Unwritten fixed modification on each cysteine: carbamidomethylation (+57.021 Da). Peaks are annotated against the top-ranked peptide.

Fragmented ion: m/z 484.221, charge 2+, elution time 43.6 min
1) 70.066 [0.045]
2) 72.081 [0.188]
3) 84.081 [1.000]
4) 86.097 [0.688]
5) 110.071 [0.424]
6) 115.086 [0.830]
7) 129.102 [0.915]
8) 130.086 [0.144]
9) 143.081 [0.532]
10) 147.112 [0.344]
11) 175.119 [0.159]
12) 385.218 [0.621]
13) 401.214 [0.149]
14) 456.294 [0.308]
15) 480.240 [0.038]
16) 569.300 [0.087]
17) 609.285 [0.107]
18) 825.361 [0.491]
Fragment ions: {"y1": 147.11, "y4": 480.24, "y5": 609.29, "y7": 825.36, "b2": 143.08, "y1-H2O": 129.10, "y1-NH3": 130.09, "a2": 115.09, "Imm-K-NH3": 84.08}
Proposed sequence: AASEEFADK
Reliability: 99%
Runners-up: none in contention
Calculated monoisotopic mass: 966.4294 Da | Share of listed intensity explained: 62% | Bond coverage: 4 of 8 | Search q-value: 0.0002 | Source protein: TetR family transcriptional regulator (PP_4295, Q88F05) | Protein's organism: Pseudomonas putida | Precursor neutral mass: 966.427 Da | Order taken from the database: S3-E4, F6-D8

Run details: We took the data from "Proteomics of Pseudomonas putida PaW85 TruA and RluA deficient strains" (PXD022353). The sample material stems from Pseudomonas putida KT2440. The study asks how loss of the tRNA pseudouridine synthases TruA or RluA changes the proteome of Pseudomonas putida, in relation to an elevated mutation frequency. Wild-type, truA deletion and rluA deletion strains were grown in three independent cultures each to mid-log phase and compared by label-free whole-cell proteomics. Sample details: strain: PaW85 (KT2440 isogenic); material: whole cells; genotype: rluA deletion; medium: M9 glucose + casamino acids; time: mid-log phase. The protein sample was treated with trypsin for digestion. Instrument of acquisition: LTQ Orbitrap XL.